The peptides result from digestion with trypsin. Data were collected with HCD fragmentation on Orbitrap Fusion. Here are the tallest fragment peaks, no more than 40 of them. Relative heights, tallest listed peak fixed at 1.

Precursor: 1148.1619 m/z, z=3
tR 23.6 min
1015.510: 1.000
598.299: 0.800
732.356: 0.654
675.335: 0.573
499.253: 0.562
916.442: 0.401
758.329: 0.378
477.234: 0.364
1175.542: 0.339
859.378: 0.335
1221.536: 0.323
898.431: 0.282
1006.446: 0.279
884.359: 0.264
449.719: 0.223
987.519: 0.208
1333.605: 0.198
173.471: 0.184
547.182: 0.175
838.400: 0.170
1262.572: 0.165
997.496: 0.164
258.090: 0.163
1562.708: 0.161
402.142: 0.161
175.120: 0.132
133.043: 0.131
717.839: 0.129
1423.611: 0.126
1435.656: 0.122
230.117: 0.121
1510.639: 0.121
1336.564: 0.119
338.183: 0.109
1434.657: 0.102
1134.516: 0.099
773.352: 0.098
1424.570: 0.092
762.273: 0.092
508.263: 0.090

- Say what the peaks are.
  175.12 = y1, 338.18 = y2, 598.30 = y4, 758.33 = y5, 859.38 = y6, 1006.45 = y7, 1134.52 = y8, 1221.54 = y9, 1336.56 = y10, 1510.64 = y12, 884.36 = y14++, 477.23 = b2, 675.34 = b4, 732.36 = b5, 916.44 = b7, 1015.51 = b8, 1175.54 = b9, 1262.57 = b10, 1333.61 = b11, 1434.66 = b12, 1562.71 = b13, 898.43 = b7-H2O, 997.50 = b8-H2O, 987.52 = a8, 258.09 = C[Carbamidomethyl]P internal, 547.18 = PC[Carbamidomethyl]SSD internal, 133.04 = imm. C(cam), 1435.66 = b12 isotope

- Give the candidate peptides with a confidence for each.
  [TMT6plex]-SC[Carbamidomethyl]PTGPSVC[Carbamidomethyl]SATQLPC[Carbamidomethyl]SSDSQFTC[Carbamidomethyl]PYYR [very likely]

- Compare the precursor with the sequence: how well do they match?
  The calculated m/z equals 1148.1718; accordingly, the error equals -8.7 ppm.